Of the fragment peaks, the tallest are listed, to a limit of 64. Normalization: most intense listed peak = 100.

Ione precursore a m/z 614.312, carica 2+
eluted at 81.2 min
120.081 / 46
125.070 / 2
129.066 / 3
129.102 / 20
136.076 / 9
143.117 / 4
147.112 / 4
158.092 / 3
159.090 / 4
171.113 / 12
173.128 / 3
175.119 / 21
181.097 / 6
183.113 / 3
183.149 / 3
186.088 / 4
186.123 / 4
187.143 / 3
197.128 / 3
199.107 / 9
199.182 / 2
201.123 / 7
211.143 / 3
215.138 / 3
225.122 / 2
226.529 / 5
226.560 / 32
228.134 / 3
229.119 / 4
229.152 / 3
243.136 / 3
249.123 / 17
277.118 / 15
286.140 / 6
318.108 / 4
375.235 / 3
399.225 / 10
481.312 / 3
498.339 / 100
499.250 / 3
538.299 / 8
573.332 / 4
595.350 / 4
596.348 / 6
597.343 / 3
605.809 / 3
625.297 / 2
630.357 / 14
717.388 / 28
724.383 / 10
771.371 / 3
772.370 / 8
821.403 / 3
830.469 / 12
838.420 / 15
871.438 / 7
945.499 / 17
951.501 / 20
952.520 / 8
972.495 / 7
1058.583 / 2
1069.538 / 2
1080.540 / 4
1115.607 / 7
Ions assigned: 175.119 y1; 375.235 y3; 538.299 y4; 724.383 y5; 838.420 y6; 951.501 y7; 1080.540 y8; 277.118 b2; 158.092 y1-NH3; 249.123 a2; 120.081 F immonium; 136.076 Y immonium; 159.090 W immonium
Candidate peptides:
#1 FELNWYTVR (prob. 99%)
Modified residues: none
Formula: C59H82N14O15
Calculated monoisotopic mass: 1226.6084 Da
Cleavages seen: 7 of 8
From protein: Beta-glucosidase/6-phospho-beta-glucosidase/beta-galactosidase (Ferpe_1843, H9UEF1)
Location: 310-318
Precursor neutral mass: 1226.609 Da
Termini: one end was not made by the enzyme
Residues whose order the peaks leave open: T7-V8

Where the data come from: This one is from Fervidobacterium pennivorans DSM 9078. Sample details: strain: DSM 9078; genome: CP003260. Digested with trypsin. MS instrument: Orbitrap Exploris 480.